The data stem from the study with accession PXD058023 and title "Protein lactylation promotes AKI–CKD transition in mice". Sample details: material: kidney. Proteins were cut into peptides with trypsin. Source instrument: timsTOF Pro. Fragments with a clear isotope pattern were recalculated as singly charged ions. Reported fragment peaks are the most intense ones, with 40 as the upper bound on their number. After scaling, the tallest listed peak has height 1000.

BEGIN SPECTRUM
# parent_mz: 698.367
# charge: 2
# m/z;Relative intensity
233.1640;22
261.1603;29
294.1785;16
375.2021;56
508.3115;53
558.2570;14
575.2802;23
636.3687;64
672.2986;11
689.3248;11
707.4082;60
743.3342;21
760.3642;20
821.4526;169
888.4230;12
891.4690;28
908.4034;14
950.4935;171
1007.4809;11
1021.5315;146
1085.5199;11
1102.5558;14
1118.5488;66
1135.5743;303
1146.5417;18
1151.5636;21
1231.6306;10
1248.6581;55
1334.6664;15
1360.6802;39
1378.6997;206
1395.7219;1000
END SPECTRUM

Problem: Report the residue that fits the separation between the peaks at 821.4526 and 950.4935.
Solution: For a gap of 129.0409, the match is glutamate (E), with residue mass 129.0426.

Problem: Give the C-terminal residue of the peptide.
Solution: Lysine, K.

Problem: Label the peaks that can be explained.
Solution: 233.16 a2, 261.16 b2, 294.18 y2, 375.20 b3, 508.31 y3, 558.26 b5-NH3, 575.28 b5, 636.37 y4, 672.30 b6-NH3, 689.32 b6, 707.41 y5, 743.33 b7-NH3, 760.36 b7, 821.45 y6, 888.42 b8, 950.49 y7, 1021.53 y8, 1085.52 b9-NH3, 1102.56 b9, 1118.55 y9-NH3, 1135.57 y9, 1248.66 y10, 1395.72 parent

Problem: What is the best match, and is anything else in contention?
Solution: FLNAENAQK[hydroxyisobutyryl]FK
Confidence in the match: 0.90